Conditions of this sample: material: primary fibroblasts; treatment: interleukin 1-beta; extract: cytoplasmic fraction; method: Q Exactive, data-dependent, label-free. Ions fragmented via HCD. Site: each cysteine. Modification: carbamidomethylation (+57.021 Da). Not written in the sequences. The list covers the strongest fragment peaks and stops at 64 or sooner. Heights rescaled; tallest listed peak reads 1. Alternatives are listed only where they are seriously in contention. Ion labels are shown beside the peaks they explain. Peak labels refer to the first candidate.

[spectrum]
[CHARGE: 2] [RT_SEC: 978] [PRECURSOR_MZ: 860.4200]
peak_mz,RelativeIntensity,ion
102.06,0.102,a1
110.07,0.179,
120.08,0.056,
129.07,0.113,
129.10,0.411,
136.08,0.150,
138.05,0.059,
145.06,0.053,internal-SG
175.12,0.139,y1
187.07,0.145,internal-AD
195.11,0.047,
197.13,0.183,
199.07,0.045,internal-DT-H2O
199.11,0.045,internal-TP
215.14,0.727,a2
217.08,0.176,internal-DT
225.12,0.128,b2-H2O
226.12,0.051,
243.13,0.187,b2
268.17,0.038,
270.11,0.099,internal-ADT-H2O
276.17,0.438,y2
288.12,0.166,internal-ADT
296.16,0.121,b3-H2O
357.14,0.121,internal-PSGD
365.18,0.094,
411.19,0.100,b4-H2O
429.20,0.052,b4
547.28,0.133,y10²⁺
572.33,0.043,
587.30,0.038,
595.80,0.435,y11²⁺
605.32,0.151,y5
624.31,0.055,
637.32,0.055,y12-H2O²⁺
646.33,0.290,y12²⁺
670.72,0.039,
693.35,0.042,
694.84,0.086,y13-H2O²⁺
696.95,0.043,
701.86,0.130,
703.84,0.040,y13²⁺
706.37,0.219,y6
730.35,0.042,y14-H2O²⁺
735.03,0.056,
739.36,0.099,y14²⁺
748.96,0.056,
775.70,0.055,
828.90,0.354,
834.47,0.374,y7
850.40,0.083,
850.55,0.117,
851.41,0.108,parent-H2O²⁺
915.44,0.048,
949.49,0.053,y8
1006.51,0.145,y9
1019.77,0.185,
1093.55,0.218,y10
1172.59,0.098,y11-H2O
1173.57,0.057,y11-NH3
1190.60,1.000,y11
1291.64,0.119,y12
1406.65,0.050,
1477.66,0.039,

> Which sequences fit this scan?
EIADTPSGDKTSLETR
Reliability: 0.99

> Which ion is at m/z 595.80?
The ion observed at m/z 595.80 is y11²⁺. It represents the last 11 residues (PSGDKTSLETR), charge 2+.

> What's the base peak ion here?
Assignment for m/z 1190.60: y11, i.e. the last 11 residues (PSGDKTSLETR), charge 1+.

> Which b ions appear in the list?
b2 and b4.

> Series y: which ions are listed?
y1, y2, y5, y6, y7, y8, y9, y10, y11, y12, y13 and y14.